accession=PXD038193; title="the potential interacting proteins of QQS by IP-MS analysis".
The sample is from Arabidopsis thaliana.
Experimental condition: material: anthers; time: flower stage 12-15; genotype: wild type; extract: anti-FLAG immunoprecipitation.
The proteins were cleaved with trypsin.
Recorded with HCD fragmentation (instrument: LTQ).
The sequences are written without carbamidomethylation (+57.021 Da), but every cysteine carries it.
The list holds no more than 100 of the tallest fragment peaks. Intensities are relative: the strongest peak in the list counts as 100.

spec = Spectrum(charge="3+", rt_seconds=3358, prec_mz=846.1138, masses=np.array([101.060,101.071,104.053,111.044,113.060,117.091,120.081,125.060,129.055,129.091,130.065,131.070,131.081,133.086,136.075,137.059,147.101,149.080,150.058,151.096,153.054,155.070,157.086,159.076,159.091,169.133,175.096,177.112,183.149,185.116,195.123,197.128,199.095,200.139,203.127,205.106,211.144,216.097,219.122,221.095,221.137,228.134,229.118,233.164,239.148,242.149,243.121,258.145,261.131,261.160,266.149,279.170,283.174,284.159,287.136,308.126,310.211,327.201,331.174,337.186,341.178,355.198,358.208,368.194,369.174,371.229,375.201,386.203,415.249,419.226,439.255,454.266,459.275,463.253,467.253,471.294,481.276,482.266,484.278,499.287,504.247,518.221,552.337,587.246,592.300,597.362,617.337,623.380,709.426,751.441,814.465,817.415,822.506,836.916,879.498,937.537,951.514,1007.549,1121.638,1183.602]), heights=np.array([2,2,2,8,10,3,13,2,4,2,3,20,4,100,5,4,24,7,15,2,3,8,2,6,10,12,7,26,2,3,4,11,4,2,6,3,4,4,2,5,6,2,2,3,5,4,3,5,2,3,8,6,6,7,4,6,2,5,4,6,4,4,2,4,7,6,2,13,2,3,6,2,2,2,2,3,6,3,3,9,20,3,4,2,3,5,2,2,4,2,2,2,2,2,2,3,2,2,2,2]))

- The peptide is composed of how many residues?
  24 residues.

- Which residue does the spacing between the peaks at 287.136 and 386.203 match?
  Spacing 99.067 -> valine (V), residue mass 99.068.

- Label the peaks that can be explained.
  150.06 is y1 +M; 221.10 is y2 +A; 308.13 is y3 +S; 504.25 is y5 +PV; 617.34 is y6 +L; 216.10 is b2 +QS; 287.14 is b3 +A; 386.20 is b4 +V; 499.29 is b5 +I; 709.43 is b7 +PL; 822.51 is b8 +L; 937.54 is b9 +D; 368.19 is b4-H2O; 369.17 is b4-NH3; 481.28 is b5-H2O; 101.07 is a1; 358.21 is a4; 471.29 is a5; 258.15 is internal SAV; 266.15 is internal PVS-H2O; 284.16 is internal PVS; 310.21 is internal VIP; 355.20 is internal PVSA; 371.23 is internal SAVI; 439.26 is internal PLLD; 552.34 is internal PLLDL; 104.05 is imm(M); 159.09 is imm(W)

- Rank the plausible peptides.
  QSAVIPLLDLAQQQNGGWLPVSAM, probability 99%

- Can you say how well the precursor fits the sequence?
  Theory gives m/z 846.1125; the error is then +1.6 ppm.